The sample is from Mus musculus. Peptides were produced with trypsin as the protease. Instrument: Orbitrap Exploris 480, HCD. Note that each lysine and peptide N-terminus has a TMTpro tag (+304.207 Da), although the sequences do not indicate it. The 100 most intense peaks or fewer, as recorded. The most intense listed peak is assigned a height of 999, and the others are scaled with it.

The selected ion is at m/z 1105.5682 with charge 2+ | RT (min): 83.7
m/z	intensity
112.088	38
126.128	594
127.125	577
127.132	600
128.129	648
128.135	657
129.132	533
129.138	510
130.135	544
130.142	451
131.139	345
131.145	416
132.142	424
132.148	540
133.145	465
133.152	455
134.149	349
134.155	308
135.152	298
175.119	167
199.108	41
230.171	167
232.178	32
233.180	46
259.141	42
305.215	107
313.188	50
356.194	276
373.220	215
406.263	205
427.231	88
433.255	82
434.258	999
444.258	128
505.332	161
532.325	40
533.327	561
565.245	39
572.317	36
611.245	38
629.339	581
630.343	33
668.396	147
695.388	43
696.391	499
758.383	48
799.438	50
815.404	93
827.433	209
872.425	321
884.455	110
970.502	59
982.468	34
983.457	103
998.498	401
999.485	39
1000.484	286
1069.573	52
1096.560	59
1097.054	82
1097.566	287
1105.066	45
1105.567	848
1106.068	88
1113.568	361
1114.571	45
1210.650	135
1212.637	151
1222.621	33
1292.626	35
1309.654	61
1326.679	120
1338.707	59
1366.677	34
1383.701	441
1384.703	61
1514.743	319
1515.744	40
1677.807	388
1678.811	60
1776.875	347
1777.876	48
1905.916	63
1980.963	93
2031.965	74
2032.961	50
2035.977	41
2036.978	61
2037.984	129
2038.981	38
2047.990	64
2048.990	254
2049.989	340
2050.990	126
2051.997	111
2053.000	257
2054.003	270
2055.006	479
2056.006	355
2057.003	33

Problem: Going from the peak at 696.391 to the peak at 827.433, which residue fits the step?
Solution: The peaks are 131.042 apart, matching methionine (M) with residue mass 131.040.

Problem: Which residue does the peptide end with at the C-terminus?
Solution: Arginine, written R.

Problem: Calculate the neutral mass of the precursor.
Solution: 2209.122 Da, i.e. (m/z − 1.00728) × 2.

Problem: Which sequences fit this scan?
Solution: EVYMGNVIQGGEGQAPTR
Certainty: near certain, 99%

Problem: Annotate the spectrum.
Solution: y1 (175.12) | y3 (373.22) | y4 (444.26) | y5 (572.32) | y6 (629.34) | y7 (758.38) | y8 (815.40) | y9 (872.43) | y10 (1000.48) | y11 (1113.57) | y12 (1212.64) | y13 (1326.68) | y14 (1383.70) | y15 (1514.74) | y16 (1677.81) | y17 (1776.88) | b1 (434.26) | b2 (533.33) | b3 (696.39) | b4 (827.43) | b5 (884.46) | b6 (998.50) | b7 (1097.57) | b8 (1210.65) | b9 (1338.71) | y2-NH3 (259.14) | y3-NH3 (356.19) | y4-NH3 (427.23) | y10-H2O (982.47) | y10-NH3 (983.46) | y13-NH3 (1309.65) | y14-NH3 (1366.68) | a1 (406.26) | a2 (505.33) | a3 (668.40) | a4 (799.44) | a6 (970.50) | a7 (1069.57) | p-H2O²⁺ (1096.56) | p²⁺ (1105.57) | internal-PT (199.11) | Imm-R-NH3 (112.09) | cleaved tag (305.22) | reporter ion (126.13) | reporter ion (127.13) | reporter ion (127.13) | reporter ion (128.13) | reporter ion (128.14) | reporter ion (129.13) | reporter ion (129.14) | reporter ion (130.14) | reporter ion (130.14) | reporter ion (131.14) | reporter ion (131.15) | reporter ion (132.14) | reporter ion (132.15) | reporter ion (133.15) | reporter ion (133.15) | reporter ion (134.15) | reporter ion (134.16) | reporter ion (135.15) | y6 13C (630.34) | p-H2O²⁺ 13C (1097.05) | p²⁺ 13C (1106.07) | y11 13C (1114.57) | y14 13C (1384.70) | y15 13C (1515.74) | y16 13C (1678.81) | y17 13C (1777.88)

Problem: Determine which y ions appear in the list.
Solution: y1, y3, y4, y5, y6, y7, y8, y9, y10, y11, y12, y13, y14, y15, y16 and y17.

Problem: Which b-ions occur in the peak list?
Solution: b1, b2, b3, b4, b5, b6, b7, b8 and b9.

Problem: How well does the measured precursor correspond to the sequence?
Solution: The error is +4.4 ppm relative to the theoretical m/z of 1105.5634.